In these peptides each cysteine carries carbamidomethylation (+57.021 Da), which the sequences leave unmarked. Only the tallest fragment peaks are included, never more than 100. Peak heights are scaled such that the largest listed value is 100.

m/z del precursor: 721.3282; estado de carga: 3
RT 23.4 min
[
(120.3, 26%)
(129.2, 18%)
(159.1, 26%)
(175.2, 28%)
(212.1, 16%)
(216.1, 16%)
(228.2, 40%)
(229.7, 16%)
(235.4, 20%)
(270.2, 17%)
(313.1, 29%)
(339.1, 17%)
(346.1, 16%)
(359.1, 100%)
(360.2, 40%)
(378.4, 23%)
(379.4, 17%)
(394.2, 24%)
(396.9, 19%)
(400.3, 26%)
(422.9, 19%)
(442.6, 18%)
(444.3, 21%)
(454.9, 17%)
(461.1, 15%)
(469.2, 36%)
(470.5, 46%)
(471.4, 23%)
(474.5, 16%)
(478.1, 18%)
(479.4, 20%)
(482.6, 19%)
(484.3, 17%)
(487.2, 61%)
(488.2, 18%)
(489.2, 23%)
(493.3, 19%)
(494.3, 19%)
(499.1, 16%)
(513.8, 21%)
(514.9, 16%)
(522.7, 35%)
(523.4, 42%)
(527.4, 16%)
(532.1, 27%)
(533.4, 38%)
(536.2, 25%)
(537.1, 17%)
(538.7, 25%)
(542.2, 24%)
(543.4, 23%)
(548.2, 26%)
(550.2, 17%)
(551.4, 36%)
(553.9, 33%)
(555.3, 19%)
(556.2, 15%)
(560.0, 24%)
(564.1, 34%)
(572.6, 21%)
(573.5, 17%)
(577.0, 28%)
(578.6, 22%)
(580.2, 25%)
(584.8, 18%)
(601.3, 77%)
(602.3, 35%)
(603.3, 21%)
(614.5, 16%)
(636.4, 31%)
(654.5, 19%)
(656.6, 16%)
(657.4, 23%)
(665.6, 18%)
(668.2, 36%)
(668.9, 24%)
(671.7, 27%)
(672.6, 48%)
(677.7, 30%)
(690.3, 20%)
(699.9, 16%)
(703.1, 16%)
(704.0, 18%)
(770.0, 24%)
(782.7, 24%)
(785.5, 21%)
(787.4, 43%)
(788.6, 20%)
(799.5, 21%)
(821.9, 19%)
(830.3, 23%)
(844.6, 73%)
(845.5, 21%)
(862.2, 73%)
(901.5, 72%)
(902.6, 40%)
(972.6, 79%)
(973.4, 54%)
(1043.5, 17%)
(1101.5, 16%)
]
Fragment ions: 175.2: y1+, 228.2: b3-H2O+, 359.1: y3+, 487.2: y4+, 488.2: y4+ M+1, 489.2: b6+, 522.7: y11++, 551.4: b12-H2O++, 601.3: y5+, 602.3: y5+ M+1, 672.6: y6+, 787.4: y7+, 788.6: y7+ M+1, 844.6: y8+, 845.5: y8+ M+1, 901.5: y9+, 972.6: y10+, 973.4: y10+ M+1, 1043.5: y11+
Peptide matches: {"GSTGADTVQTNSAAGGN(deam)ANQPSR": "85%", "GSTGADTVQTNSAAGGNAN(deam)QPSR": "10%"}
The doubt is over which residue is modified.
Mods: deamidation on N17 | Chemical formula: C83H136N30O38 | Monoisotopic mass: 2160.9632 Da | Matched intensity: 32% | Cleavages seen: 11 of 22 | Source protein: Lipoprotein (BK022_06025, A0A1S1P8N2) | Location: 51-73 | Organism: Methylorubrum extorquens | Neutral mass: 2160.963 Da

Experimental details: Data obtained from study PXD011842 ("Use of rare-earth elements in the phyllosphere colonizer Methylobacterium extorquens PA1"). Taxon: Methylorubrum extorquens PA1. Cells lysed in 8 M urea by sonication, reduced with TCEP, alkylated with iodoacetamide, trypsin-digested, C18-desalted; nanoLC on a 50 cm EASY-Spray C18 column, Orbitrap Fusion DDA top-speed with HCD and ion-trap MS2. Sample details: strain: PA1; material: bacterial cells. The enzyme used for digestion was trypsin. Data were collected with HCD fragmentation on Orbitrap Fusion. Fragment masses are of low resolution, good to about 0.5 m/z.